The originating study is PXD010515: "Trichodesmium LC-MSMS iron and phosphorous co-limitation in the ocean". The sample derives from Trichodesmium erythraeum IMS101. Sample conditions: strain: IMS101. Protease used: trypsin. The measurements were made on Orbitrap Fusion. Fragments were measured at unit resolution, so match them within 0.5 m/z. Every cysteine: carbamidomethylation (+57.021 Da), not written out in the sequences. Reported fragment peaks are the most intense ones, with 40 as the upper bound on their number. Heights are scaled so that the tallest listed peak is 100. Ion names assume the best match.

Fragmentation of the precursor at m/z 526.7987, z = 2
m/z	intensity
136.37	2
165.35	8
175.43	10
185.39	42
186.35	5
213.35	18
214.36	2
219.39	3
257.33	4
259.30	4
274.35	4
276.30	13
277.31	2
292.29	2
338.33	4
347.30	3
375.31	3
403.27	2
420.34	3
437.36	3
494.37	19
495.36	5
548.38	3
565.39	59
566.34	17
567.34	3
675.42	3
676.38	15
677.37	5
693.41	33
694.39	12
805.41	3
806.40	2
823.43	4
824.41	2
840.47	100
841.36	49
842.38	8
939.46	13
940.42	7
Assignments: 175.43: y1 +R; 274.35: y2 +V; 437.36: y3 +Y; 494.37: y4 +G; 565.39: y5 +A; 693.41: y6 +Q; 347.30: y6²⁺; 840.47: y7 +F; 939.46: y8 +V; 213.35: b2 +IV; 257.33: y2-NH3; 420.34: y3-NH3; 548.38: y5-NH3; 675.42: y6-H2O; 676.38: y6-NH3; 823.43: y7-NH3; 185.39: a2; 495.36: y4 M+1; 566.34: y5 M+1; 677.37: y6-NH3 M+1; 694.39: y6 M+1; 824.41: y7-NH3 M+1; 841.36: y7 M+1; 940.42: y8 M+1
Putative peptide: IVFQAGYVR 0.99
Chemical formula: C50H77N13O12 | Theoretical neutral mass: 1051.5815 Da | Precursor mass error: +1.3 ppm | Explained intensity: 86% | Bond coverage: 8 of 8 | Protein: Carbohydrate-selective porin OprB (Tery_4465, Q10WC2) | Taxon: Trichodesmium erythraeum | Stretches of unproven order: none